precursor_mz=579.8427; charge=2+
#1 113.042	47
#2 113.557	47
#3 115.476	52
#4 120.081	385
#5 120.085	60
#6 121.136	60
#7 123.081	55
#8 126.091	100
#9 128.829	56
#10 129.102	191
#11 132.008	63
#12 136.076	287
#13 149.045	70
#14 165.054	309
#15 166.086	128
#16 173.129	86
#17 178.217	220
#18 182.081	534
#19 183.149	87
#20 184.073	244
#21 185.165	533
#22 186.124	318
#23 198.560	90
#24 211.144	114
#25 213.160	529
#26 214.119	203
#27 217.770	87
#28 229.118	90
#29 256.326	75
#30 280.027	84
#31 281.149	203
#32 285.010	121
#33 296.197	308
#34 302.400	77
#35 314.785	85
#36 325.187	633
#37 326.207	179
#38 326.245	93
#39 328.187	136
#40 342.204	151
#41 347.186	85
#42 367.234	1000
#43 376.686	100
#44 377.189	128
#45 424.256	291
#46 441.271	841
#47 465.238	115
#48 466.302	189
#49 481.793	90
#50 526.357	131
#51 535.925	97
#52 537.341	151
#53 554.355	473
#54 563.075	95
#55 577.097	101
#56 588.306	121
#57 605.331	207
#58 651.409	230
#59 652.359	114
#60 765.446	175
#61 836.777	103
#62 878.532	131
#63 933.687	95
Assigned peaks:
y1+: 182.081
y2+: 281.149
y5+: 605.331
b2+: 213.160
b3+: 326.245
b4+: 441.271
b5+: 554.355
b6+: 651.409
b8+: 878.532
y5-NH3+: 588.306
a2+: 185.165
a5+: 526.357
int PIN: 325.187
int VID: 328.187
int IDI: 342.204
int PINV: 424.256
Y immonium: 136.076
Likeliest peptide: IVIDIPINVY
Match confidence: 0.99
Not ruled out: -
Formula: C56H91N11O15 | Error: +1.1 ppm | Intensity explained: 45% | Bonds covered: 7 of 9 | Protein match: Endothelin receptor type B (EDNRB, P24530) | Residues: 151-160 | Order taken from the database: I1-V2, I7-N8

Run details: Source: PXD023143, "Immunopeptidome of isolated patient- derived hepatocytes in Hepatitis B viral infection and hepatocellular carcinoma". Sample from Homo sapiens. Experimental condition: extract: HLA-I bound peptides (immunoprecipitation). The samples were not digested with a protease. Spectra from Orbitrap Fusion Lumos, fragmentation method HCD.